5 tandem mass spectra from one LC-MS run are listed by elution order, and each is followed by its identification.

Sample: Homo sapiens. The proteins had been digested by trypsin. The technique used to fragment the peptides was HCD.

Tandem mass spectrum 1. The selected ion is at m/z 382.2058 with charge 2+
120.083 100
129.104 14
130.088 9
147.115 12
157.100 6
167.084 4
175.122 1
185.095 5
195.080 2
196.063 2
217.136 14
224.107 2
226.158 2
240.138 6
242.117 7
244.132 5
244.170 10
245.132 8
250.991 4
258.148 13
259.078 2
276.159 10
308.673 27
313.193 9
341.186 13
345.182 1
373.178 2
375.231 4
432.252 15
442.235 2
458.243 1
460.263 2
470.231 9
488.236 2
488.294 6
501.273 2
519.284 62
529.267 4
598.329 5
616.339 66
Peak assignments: y1 +K = 147.12, y2 +E = 276.16, y3 +V = 375.23, y4 +G = 432.25, y5 +S = 519.28, y6 +P = 616.34, y6++ = 308.67, b2 +FP = 245.13, y1-H2O = 129.10, y1-NH3 = 130.09, y2-H2O = 258.15, y5-H2O = 501.27, y6-H2O = 598.33, a2 = 217.14, int. GV = 157.10, int. PS-H2O = 167.08, int. PS = 185.10, int. PSG-H2O = 224.11, int. PSG = 242.12, int. SGV = 244.13, int. PSGV = 341.19, int. SGVE = 373.18, int. PSGVE = 470.23, immonium F = 120.08
Assignment: FPSGVEK
Confidence in the match: confident, 99%
Modifications: none
Cleavages seen: 6 of 6

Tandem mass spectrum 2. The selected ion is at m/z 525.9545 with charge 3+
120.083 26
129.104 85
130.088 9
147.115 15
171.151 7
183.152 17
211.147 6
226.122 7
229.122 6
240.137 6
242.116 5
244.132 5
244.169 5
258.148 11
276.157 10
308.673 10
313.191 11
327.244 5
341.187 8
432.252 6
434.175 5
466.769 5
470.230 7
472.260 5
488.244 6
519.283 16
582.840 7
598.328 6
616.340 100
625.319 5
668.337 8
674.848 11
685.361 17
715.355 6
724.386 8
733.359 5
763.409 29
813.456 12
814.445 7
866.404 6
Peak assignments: y1 +K = 147.12, y2 +E = 276.16, y4 +GV = 432.25, y5 +S = 519.28, y6 +P = 616.34, y6++ = 308.67, y7 +F = 763.41, y11++ = 625.32, y12++ +V = 674.85, y13++ +V = 724.39, b3 +KVV = 327.24, b6 +END = 685.36, b7 +K = 813.46, y1-H2O = 129.10, y1-NH3 = 130.09, y2-H2O = 258.15, y6-H2O = 598.33, b2-NH3 = 211.15, b6-NH3 = 668.34, b8-NH3++ = 472.26, int. VE = 229.12, int. PSG = 242.12, int. DK = 244.13, int. PSGV = 341.19, int. PSGVE = 470.23, immonium F = 120.08
Assignment: KVVENDKFPSGVEK
Confidence in the match: confident, 99%
Modifications: none
Cleavages seen: 10 of 13

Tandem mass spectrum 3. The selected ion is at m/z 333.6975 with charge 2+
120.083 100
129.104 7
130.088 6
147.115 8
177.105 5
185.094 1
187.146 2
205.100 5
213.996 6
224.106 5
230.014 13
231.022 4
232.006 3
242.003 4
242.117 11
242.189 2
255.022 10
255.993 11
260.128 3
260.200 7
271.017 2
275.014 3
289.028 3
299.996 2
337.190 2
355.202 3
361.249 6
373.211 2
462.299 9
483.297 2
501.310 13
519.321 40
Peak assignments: y1 +K = 147.12, y2 +L = 260.20, y3 +T = 361.25, y4 +T = 462.30, y5 +G = 519.32, b2 +FG = 205.10, y1-H2O = 129.10, y1-NH3 = 130.09, y2-H2O = 242.19, y5-H2O = 501.31, a2 = 177.11, int. GTT-H2O = 242.12, int. GTT = 260.13, int. GTTL = 373.21, immonium F = 120.08
Assignment: FGTTLK
Confidence in the match: confident, 98%
Modifications: none
Cleavages seen: 5 of 5

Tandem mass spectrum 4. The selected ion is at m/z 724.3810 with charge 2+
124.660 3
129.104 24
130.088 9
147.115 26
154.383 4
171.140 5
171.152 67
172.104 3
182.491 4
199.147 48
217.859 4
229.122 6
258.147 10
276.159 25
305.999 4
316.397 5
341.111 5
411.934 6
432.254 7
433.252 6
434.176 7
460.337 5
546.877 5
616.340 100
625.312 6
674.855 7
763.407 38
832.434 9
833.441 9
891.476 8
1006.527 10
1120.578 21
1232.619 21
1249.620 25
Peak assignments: y1 +K = 147.12, y2 +E = 276.16, y4 +GV = 432.25, y6 +PS = 616.34, y7 +F = 763.41, y9 +DK = 1006.53, y10 +N = 1120.58, y11 +E = 1249.62, y11++ = 625.31, y12++ +V = 674.86, b2 +VV = 199.15, b7 = 832.43, y1-H2O = 129.10, y1-NH3 = 130.09, y2-H2O = 258.15, a2 = 171.15, int. VE = 229.12, b7 M+1 = 833.44
Assignment: VVENDKFPSGVEK
Confidence in the match: confident, 99%
Modifications: none
Cleavages seen: 9 of 12

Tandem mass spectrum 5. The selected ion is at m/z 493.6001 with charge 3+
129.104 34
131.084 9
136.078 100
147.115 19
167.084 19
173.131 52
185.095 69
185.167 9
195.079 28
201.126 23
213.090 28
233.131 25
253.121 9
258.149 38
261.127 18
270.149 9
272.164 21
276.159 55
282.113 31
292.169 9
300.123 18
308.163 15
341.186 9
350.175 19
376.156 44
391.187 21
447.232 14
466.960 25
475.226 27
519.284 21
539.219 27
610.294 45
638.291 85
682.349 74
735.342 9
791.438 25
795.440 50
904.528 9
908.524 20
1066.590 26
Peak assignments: y1 +K = 147.12, y2 +E = 276.16, y3 +D = 391.19, y4 +K = 519.28, y5 +Y = 682.35, y6 +I = 795.44, y7 +L = 908.52, y9 +SA = 1066.59, b2 +DP = 213.09, b3 +S = 300.12, y1-H2O = 129.10, y2-H2O = 258.15, b2-H2O = 195.08, b3-H2O = 282.11, a2 = 185.10, int. SL-CO = 173.13, int. SL = 201.13, int. LSA = 272.16, int. YK = 292.17, immonium Y = 136.08
Assignment: DPSLSALIYKDEK
Confidence in the match: confident, 99%
Modifications: none
Cleavages seen: 10 of 12